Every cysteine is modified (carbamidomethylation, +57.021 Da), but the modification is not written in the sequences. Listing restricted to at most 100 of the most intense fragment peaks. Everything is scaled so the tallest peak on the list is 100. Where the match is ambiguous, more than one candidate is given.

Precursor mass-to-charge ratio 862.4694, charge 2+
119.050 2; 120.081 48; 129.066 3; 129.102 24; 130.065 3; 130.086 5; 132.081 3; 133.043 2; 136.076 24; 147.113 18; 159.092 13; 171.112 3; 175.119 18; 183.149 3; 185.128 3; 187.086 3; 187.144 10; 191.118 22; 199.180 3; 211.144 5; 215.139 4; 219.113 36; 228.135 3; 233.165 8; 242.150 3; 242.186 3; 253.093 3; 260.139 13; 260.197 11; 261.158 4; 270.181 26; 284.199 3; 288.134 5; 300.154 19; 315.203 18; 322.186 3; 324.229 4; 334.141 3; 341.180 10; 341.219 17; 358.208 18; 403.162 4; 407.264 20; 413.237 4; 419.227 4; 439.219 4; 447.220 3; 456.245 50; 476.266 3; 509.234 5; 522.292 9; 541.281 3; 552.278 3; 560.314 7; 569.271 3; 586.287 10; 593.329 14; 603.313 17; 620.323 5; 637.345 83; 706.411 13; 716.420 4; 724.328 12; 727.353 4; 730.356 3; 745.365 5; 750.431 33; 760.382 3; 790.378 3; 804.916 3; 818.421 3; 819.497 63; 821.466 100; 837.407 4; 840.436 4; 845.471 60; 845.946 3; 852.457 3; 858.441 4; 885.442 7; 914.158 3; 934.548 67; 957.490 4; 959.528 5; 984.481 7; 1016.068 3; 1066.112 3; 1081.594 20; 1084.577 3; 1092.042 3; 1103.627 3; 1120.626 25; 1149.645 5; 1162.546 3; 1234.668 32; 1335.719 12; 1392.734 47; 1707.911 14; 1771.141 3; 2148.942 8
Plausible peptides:
#1 AFIGTNWIALPFAFR - 99%
Modified residues: none
Precursor mass error: -0.2 ppm
Share of listed intensity explained: 45%
Backbone bonds with an ion: 11 of 14
Organism: Nematostella vectensis
Residues the ladder does not order: A1-F2, P11-A13
Peak assignments: 175.12 [y1] | 322.19 [y2] | 637.35 [y5] | 750.43 [y6] | 821.47 [y7] | 934.55 [y8] | 1120.63 [y9] | 1234.67 [y10] | 1335.72 [y11] | 1392.73 [y12] | 219.11 [b2] | 790.38 [b7] | 620.32 [y5-17] | 957.49 [b9-17] | 191.12 [a2] | 171.11 [IG internal] | 183.15 [LP-28 internal] | 185.13 [IA internal] | 211.14 [LP internal] | 233.17 [FI-28 internal] | 261.16 [FI internal] | 419.23 [FIGT internal] | 120.08 [F immonium] | 159.09 [W immonium]

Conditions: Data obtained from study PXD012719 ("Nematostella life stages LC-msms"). The analysed material came from Nematostella vectensis. Peptides were produced with trypsin as the protease. Mass spectrometer: Q Exactive. The software merged each recognised isotope cluster into one peak at charge 1.